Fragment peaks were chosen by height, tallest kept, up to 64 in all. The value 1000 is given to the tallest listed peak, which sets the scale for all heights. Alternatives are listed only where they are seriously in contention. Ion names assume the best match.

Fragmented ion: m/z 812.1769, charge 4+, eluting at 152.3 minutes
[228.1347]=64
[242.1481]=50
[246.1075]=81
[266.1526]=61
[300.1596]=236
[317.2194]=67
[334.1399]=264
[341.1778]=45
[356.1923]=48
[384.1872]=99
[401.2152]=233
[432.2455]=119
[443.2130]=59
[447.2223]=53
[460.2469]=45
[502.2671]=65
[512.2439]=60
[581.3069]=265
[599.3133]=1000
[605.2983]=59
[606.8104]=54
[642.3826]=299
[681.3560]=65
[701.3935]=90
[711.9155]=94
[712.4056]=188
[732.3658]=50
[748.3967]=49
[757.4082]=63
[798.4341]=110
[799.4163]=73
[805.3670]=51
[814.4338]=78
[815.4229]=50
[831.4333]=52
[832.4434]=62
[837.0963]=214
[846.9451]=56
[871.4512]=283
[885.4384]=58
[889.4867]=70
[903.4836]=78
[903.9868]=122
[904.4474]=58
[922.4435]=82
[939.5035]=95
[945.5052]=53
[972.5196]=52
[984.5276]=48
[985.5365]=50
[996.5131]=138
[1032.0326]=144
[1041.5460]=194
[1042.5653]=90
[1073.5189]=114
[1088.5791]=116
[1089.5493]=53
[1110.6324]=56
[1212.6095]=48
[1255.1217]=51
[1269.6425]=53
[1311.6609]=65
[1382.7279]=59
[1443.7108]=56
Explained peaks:
317.2194  y3 +GLK
432.2455  y4 +N[+0.9840]
642.3826  y6 +PI
757.4082  y7 +D
814.4338  y8 +G
871.4512  y9 +G
984.5276  y10 +I
1041.5460  y11 +G
246.1075  b3 +SGT
460.2469  b5 +LT
922.4435  b9
748.3967  y16-H2O^2
341.1778  b4-H2O
605.2983  b6-H2O
805.3670  b8-H2O
904.4474  b9-H2O
228.1347  AVG internal
242.1481  ALG internal
356.1923  AVGQ internal
985.5365  y10 iso1
Peptide candidates:
- SGTLTYEAVGQLTALGLGQSSAVGIGGDPIN[+0.9840]GLK (confidence 90%)
Modifications: deamidation on N31; Formula: C141H233N37O50; Calculated monoisotopic mass: 3244.6827 Da; Precursor mass error: -1.3 ppm; Explained intensity: 26%; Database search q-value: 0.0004; Source protein: Succinate--CoA ligase [ADP-forming] subunit alpha (sucD, Q1LR70); Organism: Cupriavidus metallidurans

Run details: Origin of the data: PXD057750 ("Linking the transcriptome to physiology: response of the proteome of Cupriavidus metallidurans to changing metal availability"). In terms of species, the sample is from Cupriavidus metallidurans CH34. Conditions of this sample: medium: Tris-buffered mineral salt medium with sodium gluconate. Digest: trypsin. Setup: Orbitrap Exploris 480, HCD.